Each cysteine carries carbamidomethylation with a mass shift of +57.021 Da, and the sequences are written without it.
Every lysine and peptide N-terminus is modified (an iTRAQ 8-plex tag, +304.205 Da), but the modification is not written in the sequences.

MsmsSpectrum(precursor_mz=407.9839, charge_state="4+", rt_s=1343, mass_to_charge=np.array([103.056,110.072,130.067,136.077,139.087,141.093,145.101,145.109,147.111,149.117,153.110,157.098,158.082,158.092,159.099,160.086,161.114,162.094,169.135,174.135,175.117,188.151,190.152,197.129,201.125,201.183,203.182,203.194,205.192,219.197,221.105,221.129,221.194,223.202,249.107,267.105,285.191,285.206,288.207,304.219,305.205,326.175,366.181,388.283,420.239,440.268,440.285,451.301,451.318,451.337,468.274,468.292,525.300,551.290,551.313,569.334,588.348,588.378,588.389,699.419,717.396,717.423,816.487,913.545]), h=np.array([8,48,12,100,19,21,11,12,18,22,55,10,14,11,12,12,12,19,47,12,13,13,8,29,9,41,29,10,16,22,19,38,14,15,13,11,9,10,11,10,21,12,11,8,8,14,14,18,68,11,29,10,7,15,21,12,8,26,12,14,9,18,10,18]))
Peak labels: y1 +K 451.318, y2 +H 588.378, y3 +E 717.423, y4 +V 816.487, y5 +P 913.545, b1 +Y 468.274, b2 +T 569.334, y3-H2O 699.419, b2-H2O 551.313, a1 440.285, int(VEH) 366.181, imm. H 110.072, imm. Y 136.077
Matches:
  YTFPVEHK (confidence 99%)
Mods: only the fixed ones
Molecular formula: C63[13C]14H117N17[15N]2O19
Calculated mass: 1627.9184 Da
Error: -7.3 ppm
Intensity explained: 32%
Backbone bonds with an ion: 7 of 7
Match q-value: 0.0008
From protein: Guanine deaminase (GDA, A0ABI7ZYE9)
Residues: 106-113
Species: Felis catus
Precursor neutral mass: 1627.906 Da
Order not fixed by the main ion series: none

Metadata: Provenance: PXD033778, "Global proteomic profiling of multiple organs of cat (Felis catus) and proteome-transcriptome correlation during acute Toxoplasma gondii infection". Biological source: Felis catus. Proteolysis was carried out with trypsin. Recorded on TripleTOF 5600.